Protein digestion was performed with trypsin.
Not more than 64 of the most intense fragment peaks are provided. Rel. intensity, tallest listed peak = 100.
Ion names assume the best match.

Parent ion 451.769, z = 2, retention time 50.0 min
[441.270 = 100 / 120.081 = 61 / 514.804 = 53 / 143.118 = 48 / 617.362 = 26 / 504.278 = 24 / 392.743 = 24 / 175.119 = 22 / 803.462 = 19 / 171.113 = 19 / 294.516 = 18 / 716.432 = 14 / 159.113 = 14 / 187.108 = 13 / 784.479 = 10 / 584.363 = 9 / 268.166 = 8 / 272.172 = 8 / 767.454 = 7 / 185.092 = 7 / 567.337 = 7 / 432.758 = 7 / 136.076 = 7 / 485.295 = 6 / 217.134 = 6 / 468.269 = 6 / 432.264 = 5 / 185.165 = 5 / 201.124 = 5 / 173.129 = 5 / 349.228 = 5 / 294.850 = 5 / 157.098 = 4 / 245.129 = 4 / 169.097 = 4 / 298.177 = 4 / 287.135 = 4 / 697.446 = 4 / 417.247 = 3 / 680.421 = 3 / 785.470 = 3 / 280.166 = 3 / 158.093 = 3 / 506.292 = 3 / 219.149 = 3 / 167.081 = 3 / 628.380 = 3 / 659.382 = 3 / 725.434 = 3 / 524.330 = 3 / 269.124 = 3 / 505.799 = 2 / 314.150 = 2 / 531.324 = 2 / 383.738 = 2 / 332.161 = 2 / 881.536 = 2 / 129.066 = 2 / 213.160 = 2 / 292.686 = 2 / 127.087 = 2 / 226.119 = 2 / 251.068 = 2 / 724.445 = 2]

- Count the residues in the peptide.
  Number of residues: 8.

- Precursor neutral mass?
  A neutral mass of 901.523 Da follows from (m/z − 1.00728) × 2.

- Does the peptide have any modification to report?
  No reportable modification.

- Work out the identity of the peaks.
  175.119 → y1 +R
417.247 → y3 +IE
504.278 → y4 +S
617.362 → y5 +L
716.432 → y6 +V
803.462 → y7 +S
187.108 → b2 +VS
158.093 → y1-NH3
287.135 → y2-NH3
169.097 → b2-H2O
268.166 → b3-H2O
159.113 → a2

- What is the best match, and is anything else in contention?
  * VSVLSIER (99%)

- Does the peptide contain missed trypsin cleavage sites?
  There are none.

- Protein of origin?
  WD repeat domain phosphoinositide-interacting protein 2 (PTSG_11076, F2US26, Salpingoeca rosetta), residues 362 to 369.

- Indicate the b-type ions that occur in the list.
  b2.

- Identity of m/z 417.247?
  The ion at m/z 417.247 is y3, corresponding to the last 3 residues (IER), charge 1+.